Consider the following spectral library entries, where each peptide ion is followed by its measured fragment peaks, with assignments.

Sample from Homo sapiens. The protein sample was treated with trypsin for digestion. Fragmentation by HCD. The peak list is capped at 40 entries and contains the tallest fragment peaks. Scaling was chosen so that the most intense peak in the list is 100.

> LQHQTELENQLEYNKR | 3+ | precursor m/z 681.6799
m/z = 101.071 y = 20.0 ann = imm(Q);
m/z = 102.056 y = 15.8 ann = imm(E);
m/z = 110.072 y = 40.6 ann = imm(H);
m/z = 129.103 y = 14.2;
m/z = 131.118 y = 26.0;
m/z = 136.076 y = 13.9 ann = imm(Y);
m/z = 175.119 y = 30.7 ann = y1;
m/z = 201.124 y = 15.2;
m/z = 215.139 y = 13.1;
m/z = 225.123 y = 19.3 ann = b2-NH3;
m/z = 226.083 y = 13.5;
m/z = 242.150 y = 29.6 ann = b2;
m/z = 243.109 y = 16.8 ann = int NQ;
m/z = 266.125 y = 26.0 ann = int QH;
m/z = 379.209 y = 23.4 ann = b3;
m/z = 411.726 y = 12.3 ann = y6 2+;
m/z = 417.257 y = 16.2 ann = y3;
m/z = 507.270 y = 12.3 ann = b4;
m/z = 532.779 y = 18.4 ann = y8 2+;
m/z = 580.322 y = 47.8 ann = y4;
m/z = 601.300 y = 35.6 ann = y14 3+;
m/z = 611.296 y = 11.6 ann = b10 2+;
m/z = 638.312 y = 12.4;
m/z = 676.339 y = 11.7;
m/z = 709.363 y = 100.0 ann = y5;
m/z = 719.348 y = 14.0 ann = b6-H2O;
m/z = 737.358 y = 28.2 ann = b6;
m/z = 768.891 y = 13.6 ann = y12 2+;
m/z = 822.448 y = 74.0 ann = y6;
m/z = 824.395 y = 14.7;
m/z = 832.916 y = 18.8 ann = y13 2+;
m/z = 850.445 y = 22.4 ann = b7;
m/z = 892.936 y = 12.3 ann = y14-NH3 2+;
m/z = 901.447 y = 50.2 ann = y14 2+;
m/z = 933.489 y = 13.0;
m/z = 950.507 y = 19.8 ann = y7;
m/z = 979.489 y = 23.9 ann = b8;
m/z = 1064.547 y = 22.8 ann = y8;
m/z = 1093.530 y = 12.3 ann = b9;
m/z = 1193.595 y = 12.7 ann = y9
How sure: 0.99

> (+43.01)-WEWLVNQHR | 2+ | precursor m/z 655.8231
m/z = 102.055 y = 9.5 ann = imm(E);
m/z = 110.072 y = 9.7 ann = imm(H);
m/z = 120.081 y = 27.0;
m/z = 129.103 y = 17.4;
m/z = 130.065 y = 17.4;
m/z = 136.076 y = 22.0;
m/z = 159.092 y = 87.7 ann = imm(W);
m/z = 175.119 y = 39.5 ann = y1;
m/z = 183.149 y = 9.8;
m/z = 187.087 y = 73.1;
m/z = 187.144 y = 17.4;
m/z = 200.140 y = 16.9;
m/z = 202.098 y = 23.7 ann = a1;
m/z = 211.144 y = 9.2;
m/z = 230.093 y = 57.0 ann = b1;
m/z = 272.176 y = 10.6 ann = int WL-CO;
m/z = 276.169 y = 24.7;
m/z = 288.134 y = 14.0 ann = int EW-CO;
m/z = 300.171 y = 9.0 ann = int WL;
m/z = 312.178 y = 14.5 ann = y2;
m/z = 316.130 y = 26.0 ann = int EW;
m/z = 359.135 y = 55.3 ann = b2;
m/z = 440.237 y = 11.0 ann = y3;
m/z = 454.278 y = 13.7;
m/z = 468.246 y = 12.5 ann = y7-NH3 2+;
m/z = 476.760 y = 16.8 ann = y7 2+;
m/z = 545.214 y = 22.4 ann = b3;
m/z = 551.331 y = 51.8;
m/z = 554.280 y = 59.1 ann = y4;
m/z = 625.808 y = 9.8;
m/z = 636.322 y = 8.8 ann = y5-NH3;
m/z = 653.348 y = 100.0 ann = y5;
m/z = 689.371 y = 15.1;
m/z = 712.437 y = 9.9;
m/z = 766.432 y = 90.9 ann = y6;
m/z = 833.424 y = 9.5;
m/z = 854.452 y = 23.7;
m/z = 875.501 y = 10.9;
m/z = 952.511 y = 75.6 ann = y7;
m/z = 1081.554 y = 37.5 ann = y8
How sure: 0.99

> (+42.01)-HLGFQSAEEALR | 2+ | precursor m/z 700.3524
m/z = 110.072 y = 42.2 ann = imm(H);
m/z = 120.081 y = 4.9 ann = imm(F);
m/z = 152.082 y = 24.8 ann = a1;
m/z = 156.077 y = 16.6;
m/z = 175.119 y = 6.1 ann = y1;
m/z = 180.077 y = 24.3 ann = b1;
m/z = 219.161 y = 4.3;
m/z = 247.156 y = 53.1;
m/z = 249.172 y = 13.8;
m/z = 275.150 y = 25.8 ann = b2-H2O;
m/z = 277.119 y = 2.8;
m/z = 284.011 y = 12.3;
m/z = 293.163 y = 23.0 ann = b2;
m/z = 297.030 y = 2.5;
m/z = 310.178 y = 3.7;
m/z = 315.041 y = 51.1;
m/z = 333.478 y = 2.4;
m/z = 359.239 y = 3.4 ann = y3;
m/z = 443.222 y = 2.9 ann = y8-H2O 2+;
m/z = 471.988 y = 18.8;
m/z = 488.282 y = 3.2 ann = y4;
m/z = 493.003 y = 2.9;
m/z = 496.988 y = 17.0;
m/z = 507.983 y = 4.1;
m/z = 520.994 y = 3.3;
m/z = 539.006 y = 6.3;
m/z = 669.315 y = 3.0;
m/z = 677.334 y = 2.8;
m/z = 682.330 y = 3.5;
m/z = 688.362 y = 5.5 ann = y6;
m/z = 691.349 y = 64.6 ann = precursor-H2O 2+;
m/z = 756.866 y = 3.4;
m/z = 775.400 y = 9.7 ann = y7;
m/z = 894.406 y = 3.5 ann = b8-H2O;
m/z = 1050.521 y = 3.3 ann = y9;
m/z = 1107.544 y = 100.0 ann = y10;
m/z = 1117.525 y = 4.5;
m/z = 1220.631 y = 53.6 ann = y11;
m/z = 1244.618 y = 18.2;
m/z = 1262.638 y = 33.7
How sure: 0.99

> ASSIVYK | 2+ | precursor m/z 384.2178
m/z = 110.071 y = 5.5;
m/z = 113.071 y = 15.5;
m/z = 129.102 y = 18.9 ann = y1-H2O;
m/z = 130.086 y = 12.3 ann = y1-NH3;
m/z = 131.081 y = 49.2 ann = a2;
m/z = 136.076 y = 10.8 ann = imm(Y);
m/z = 141.066 y = 6.7 ann = b2-H2O;
m/z = 147.113 y = 30.2 ann = y1;
m/z = 155.118 y = 18.4;
m/z = 159.076 y = 36.9 ann = b2;
m/z = 173.128 y = 23.8 ann = int SI-CO;
m/z = 175.071 y = 4.0 ann = int SS;
m/z = 183.113 y = 4.6 ann = int SI-H2O;
m/z = 201.123 y = 23.7 ann = int SI;
m/z = 213.159 y = 4.1 ann = int IV;
m/z = 228.097 y = 10.5 ann = b3-H2O;
m/z = 235.144 y = 10.4 ann = int VY-CO;
m/z = 251.150 y = 4.7;
m/z = 263.138 y = 5.6 ann = int VY;
m/z = 270.145 y = 11.6 ann = int SSI-H2O;
m/z = 288.154 y = 10.5 ann = int SSI;
m/z = 292.165 y = 12.8 ann = y2-H2O;
m/z = 296.180 y = 4.5 ann = y5-H2O 2+;
m/z = 298.140 y = 4.0;
m/z = 300.191 y = 23.3 ann = int SIV;
m/z = 310.176 y = 100.0 ann = y2;
m/z = 330.688 y = 5.4;
m/z = 331.193 y = 5.6;
m/z = 387.222 y = 9.2 ann = int SSIV;
m/z = 409.244 y = 77.7 ann = y3;
m/z = 427.224 y = 7.0;
m/z = 522.329 y = 21.6 ann = y4;
m/z = 591.351 y = 4.7 ann = y5-H2O;
m/z = 603.298 y = 9.5;
m/z = 609.360 y = 90.3 ann = y5;
m/z = 660.367 y = 6.2;
m/z = 678.382 y = 7.8 ann = y6-H2O;
m/z = 696.391 y = 60.8 ann = y6;
m/z = 706.376 y = 8.5;
m/z = 716.377 y = 6.7
How sure: 0.99

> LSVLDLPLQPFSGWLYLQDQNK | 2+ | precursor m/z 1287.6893
m/z = 159.114 y = 15.8 ann = int SV-CO;
m/z = 183.114 y = 14.0 ann = b2-H2O;
m/z = 183.150 y = 27.1 ann = int LP-CO;
m/z = 187.108 y = 11.7 ann = int SV;
m/z = 201.124 y = 20.6 ann = b2;
m/z = 211.145 y = 29.2 ann = int LP;
m/z = 227.176 y = 13.3;
m/z = 229.119 y = 24.9 ann = int LD;
m/z = 242.151 y = 10.2 ann = int LQ;
m/z = 255.172 y = 13.5;
m/z = 261.157 y = 12.0 ann = y2;
m/z = 282.182 y = 48.9 ann = b3-H2O;
m/z = 296.198 y = 12.2;
m/z = 298.140 y = 12.5;
m/z = 328.187 y = 15.0 ann = int VLD;
m/z = 339.204 y = 57.0 ann = int PLQ;
m/z = 342.203 y = 23.2 ann = int LDL;
m/z = 369.214 y = 10.8;
m/z = 393.215 y = 13.0;
m/z = 397.210 y = 100.0;
m/z = 411.225 y = 33.3;
m/z = 415.222 y = 24.0 ann = int SVLD;
m/z = 452.289 y = 15.9 ann = int LPLQ;
m/z = 482.297 y = 19.8;
m/z = 483.288 y = 12.5;
m/z = 492.284 y = 10.3;
m/z = 504.244 y = 23.2 ann = y4;
m/z = 510.294 y = 60.8 ann = b5-H2O;
m/z = 528.307 y = 16.6 ann = b5;
m/z = 596.369 y = 14.7;
m/z = 615.275 y = 13.8 ann = y5-NH3;
m/z = 623.377 y = 13.0 ann = b6-H2O;
m/z = 632.298 y = 18.4 ann = y5;
m/z = 745.386 y = 34.7 ann = y6;
m/z = 908.451 y = 35.7 ann = y7;
m/z = 1021.542 y = 16.2 ann = y8;
m/z = 1264.643 y = 13.7 ann = y10;
m/z = 1595.791 y = 47.9 ann = y13;
m/z = 1596.791 y = 52.9 ann = y13 M+1;
m/z = 1933.992 y = 12.7 ann = y16
How sure: 0.98